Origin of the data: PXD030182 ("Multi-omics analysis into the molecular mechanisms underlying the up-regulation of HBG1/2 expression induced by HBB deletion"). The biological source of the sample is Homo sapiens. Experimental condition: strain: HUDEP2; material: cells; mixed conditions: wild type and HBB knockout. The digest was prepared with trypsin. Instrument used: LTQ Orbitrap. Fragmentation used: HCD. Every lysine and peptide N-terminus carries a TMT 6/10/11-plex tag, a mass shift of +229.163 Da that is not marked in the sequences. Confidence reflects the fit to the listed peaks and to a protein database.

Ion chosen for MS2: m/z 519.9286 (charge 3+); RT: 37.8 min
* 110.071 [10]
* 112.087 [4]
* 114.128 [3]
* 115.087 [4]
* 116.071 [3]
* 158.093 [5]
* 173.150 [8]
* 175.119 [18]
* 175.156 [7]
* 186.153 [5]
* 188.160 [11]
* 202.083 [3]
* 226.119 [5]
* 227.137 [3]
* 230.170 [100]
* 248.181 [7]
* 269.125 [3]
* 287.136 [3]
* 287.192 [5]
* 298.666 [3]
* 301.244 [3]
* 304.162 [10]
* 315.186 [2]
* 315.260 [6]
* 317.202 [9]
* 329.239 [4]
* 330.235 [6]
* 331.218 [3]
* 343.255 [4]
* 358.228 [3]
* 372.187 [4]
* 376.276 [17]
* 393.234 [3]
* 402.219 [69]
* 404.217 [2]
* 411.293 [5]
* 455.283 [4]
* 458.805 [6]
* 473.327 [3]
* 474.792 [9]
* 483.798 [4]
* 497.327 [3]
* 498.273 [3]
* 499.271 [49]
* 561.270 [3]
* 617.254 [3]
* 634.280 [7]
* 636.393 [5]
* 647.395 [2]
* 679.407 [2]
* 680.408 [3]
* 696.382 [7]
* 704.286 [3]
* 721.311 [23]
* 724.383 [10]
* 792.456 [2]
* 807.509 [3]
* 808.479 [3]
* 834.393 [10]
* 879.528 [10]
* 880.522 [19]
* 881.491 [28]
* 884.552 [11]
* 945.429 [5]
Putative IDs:
- GDPPQLSNSEER, 0.99
Modifications: only the fixed ones
Formula: C61[13C]4H105N18[15N]O25
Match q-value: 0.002
Taxon: Homo sapiens
Neutral mass: 1556.764 Da
Identified fragments:
175.119 → y1
304.162 → y2
634.280 → y5
721.311 → y6
834.393 → y7
287.192 → b1
402.219 → b2
499.271 → b3
724.383 → b5
158.093 → y1-NH3
287.136 → y2-NH3
617.254 → y5-NH3
704.286 → y6-NH3
945.429 → y8-NH3
112.087 → Imm-R-NH3
230.170 → intact tag